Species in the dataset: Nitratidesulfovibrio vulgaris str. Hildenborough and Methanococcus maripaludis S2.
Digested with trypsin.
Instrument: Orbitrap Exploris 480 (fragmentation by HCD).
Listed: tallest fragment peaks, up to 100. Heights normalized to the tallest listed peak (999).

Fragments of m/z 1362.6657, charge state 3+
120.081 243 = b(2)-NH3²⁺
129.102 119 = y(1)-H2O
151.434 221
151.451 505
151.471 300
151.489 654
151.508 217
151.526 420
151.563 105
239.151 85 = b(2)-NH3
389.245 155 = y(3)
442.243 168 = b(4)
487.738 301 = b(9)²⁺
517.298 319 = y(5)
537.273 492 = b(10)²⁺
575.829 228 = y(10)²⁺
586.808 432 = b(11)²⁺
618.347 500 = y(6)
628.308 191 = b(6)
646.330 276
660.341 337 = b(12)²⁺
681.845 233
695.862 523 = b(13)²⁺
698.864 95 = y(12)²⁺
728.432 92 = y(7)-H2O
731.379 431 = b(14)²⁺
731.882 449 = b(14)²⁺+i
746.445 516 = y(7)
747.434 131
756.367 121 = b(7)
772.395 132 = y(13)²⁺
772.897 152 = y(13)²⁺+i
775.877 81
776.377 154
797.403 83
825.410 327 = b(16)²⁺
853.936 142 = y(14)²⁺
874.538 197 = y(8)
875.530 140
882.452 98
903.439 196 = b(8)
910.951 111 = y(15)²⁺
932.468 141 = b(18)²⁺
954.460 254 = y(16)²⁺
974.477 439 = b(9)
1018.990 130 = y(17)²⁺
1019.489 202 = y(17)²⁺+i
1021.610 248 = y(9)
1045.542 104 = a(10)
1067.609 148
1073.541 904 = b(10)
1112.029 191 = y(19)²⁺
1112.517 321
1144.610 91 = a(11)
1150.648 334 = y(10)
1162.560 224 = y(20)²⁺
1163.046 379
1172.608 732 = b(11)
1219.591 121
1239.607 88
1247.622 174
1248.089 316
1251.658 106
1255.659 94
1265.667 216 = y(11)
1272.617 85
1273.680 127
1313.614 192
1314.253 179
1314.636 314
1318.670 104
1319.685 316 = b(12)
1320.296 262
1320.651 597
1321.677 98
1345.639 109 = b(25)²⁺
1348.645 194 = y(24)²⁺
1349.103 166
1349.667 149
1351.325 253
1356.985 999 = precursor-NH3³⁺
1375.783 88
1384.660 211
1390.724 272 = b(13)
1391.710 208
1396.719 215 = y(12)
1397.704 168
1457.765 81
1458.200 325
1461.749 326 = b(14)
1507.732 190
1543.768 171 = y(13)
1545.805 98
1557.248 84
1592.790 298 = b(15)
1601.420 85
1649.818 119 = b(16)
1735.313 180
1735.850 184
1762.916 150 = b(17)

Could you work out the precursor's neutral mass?
M = (m/z − 1.00728) × 3 = 4084.975 Da.

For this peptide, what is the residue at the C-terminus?
K, lysine.

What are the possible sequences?
1. VRGEGEQFAVVFAAMGITGEESNYFMDEFKKTGALEK: 99%

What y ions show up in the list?
y3, y5, y6, y7, y8, y9, y10, y11, y12, y13, y14, y15, y16, y17, y19, y20 and y24.

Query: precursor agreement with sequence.
Against the calculated m/z of 1362.6590, the error is +4.9 ppm.